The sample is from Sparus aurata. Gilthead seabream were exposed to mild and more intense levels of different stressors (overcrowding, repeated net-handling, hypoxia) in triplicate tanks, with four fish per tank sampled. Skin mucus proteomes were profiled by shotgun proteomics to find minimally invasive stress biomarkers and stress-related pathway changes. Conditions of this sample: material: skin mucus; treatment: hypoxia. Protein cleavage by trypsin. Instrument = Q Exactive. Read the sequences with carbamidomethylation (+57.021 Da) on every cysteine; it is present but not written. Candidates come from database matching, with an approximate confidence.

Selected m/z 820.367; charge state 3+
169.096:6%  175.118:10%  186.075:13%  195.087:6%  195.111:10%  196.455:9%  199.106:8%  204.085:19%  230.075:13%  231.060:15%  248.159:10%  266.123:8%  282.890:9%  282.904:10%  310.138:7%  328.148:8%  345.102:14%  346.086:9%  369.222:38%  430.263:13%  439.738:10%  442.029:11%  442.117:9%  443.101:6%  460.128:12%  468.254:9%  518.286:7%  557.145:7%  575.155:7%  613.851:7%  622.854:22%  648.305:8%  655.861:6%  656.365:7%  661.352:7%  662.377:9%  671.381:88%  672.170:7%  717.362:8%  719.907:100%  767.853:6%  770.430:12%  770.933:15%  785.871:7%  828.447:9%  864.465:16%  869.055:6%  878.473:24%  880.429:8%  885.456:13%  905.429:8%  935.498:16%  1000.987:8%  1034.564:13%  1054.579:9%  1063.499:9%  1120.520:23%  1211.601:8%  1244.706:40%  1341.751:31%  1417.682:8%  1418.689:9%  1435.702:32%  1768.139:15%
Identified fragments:
248.16 y2
864.47 y7
935.50 y8
468.25 y8^2
1034.56 y9
1244.71 y11
622.85 y11^2
1341.75 y12
671.38 y12^2
719.91 y13^2
770.43 y14^2
885.46 y16^2
230.08 b3
345.10 b4
460.13 b5
575.16 b6
613.85 y11-18^2
662.38 y12-18^2
442.12 b5-18
557.15 b6-18
672.17 b7-18
169.10 AP internal
195.11 PP internal
199.11 TP internal
231.06 DD internal
346.09 DDD internal
770.93 y14^2 iso1
Rank 1: GGDDDDDDDTPPPIVAPRPEHTK
Posterior probability: 0.99
Mods: none
Molecular formula: C102H155N29O42
Share of listed intensity explained: 56%
Backbone bonds with an ion: 13 of 22
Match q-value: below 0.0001
Source protein: non-specific serine/threonine protein kinase (PAK2, A0A671VCP9)
Species: Sparus aurata
Measured neutral mass: 2458.079 Da